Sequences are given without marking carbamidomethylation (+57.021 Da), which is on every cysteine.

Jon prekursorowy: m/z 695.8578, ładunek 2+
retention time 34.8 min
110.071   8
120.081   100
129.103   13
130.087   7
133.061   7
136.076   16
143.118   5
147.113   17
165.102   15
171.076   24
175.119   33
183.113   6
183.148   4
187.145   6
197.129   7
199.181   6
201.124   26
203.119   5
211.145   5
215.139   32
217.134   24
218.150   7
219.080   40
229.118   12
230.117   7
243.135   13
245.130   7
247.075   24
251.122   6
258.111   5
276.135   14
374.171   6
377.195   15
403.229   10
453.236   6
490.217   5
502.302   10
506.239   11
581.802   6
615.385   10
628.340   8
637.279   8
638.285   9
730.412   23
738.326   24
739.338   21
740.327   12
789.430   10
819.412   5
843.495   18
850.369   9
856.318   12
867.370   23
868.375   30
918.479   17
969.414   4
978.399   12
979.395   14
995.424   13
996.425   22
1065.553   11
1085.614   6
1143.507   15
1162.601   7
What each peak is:
y1: 147.113
y2: 218.150
y7: 789.430
y8: 918.479
y9: 1065.553
y10: 1162.601
y10++: 581.802
b2: 229.118
y1-H2O: 129.103
y1-NH3: 130.087
a2: 201.124
internal PFE: 374.171
Imm-F: 120.081
Putative peptide: DLPFETLEVEAK
How sure: 99%
Formula: C63H99N13O22
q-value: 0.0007
Source protein: Large ribosomal subunit protein mL39 (MRPL39, Q9NYK5)
Organism: Homo sapiens
Neutral mass: 1389.701 Da
Order not shown by the fragments: D1-L2, T6-E10

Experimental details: Sample source (organism): Homo sapiens. Sample conditions: strain: U2OS; material: cells; genotype: TMEM55B wild type-GFP expression (adenovirus); extract: GFP pull-down, gel band, chymotrypsin digest. The measurements used Orbitrap Fusion Lumos as the mass spectrometer and HCD for fragmentation.